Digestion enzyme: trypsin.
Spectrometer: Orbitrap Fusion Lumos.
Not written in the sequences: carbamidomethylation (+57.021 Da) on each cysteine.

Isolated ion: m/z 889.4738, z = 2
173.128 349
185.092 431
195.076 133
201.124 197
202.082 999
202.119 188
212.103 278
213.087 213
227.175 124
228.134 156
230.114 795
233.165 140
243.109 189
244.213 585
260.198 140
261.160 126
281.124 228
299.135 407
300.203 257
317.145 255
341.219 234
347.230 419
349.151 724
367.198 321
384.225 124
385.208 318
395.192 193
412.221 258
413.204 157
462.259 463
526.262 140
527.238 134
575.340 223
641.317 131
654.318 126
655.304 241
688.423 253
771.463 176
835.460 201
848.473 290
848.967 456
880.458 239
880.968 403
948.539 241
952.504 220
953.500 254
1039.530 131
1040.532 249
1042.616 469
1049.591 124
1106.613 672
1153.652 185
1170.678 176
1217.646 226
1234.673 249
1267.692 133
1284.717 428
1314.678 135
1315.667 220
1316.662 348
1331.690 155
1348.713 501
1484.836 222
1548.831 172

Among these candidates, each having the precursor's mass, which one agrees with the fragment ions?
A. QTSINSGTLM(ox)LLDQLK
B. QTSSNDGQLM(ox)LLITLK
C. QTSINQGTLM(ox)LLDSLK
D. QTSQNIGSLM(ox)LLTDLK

Answer: C

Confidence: 99%
Identified fragments:
y2: 260.198
y3: 347.230
y4: 462.259
y5: 575.340
y6: 688.423
y7: 835.460
y8: 948.539
y9: 1049.591
y10: 1106.613
y11: 1234.673
y12: 1348.713
y14: 1548.831
b2: 230.114
b3: 317.145
y7-CH4SO: 771.463
y10-CH4SO: 1042.616
y11-CH4SO: 1170.678
y11-NH3: 1217.646
y12-CH4SO: 1284.717
y12-NH3: 1331.690
y14-CH4SO: 1484.836
b2-H2O: 212.103
b2-NH3: 213.087
b3-H2O: 299.135
b4-H2O: 412.221
b4-NH3: 413.204
b5-H2O: 526.262
b6-H2O: 654.318
b6-NH3: 655.304
a2: 202.119
internal SI-CO: 173.128
internal SI: 201.124
internal LL: 227.175
internal IN: 228.134
internal NQ: 243.109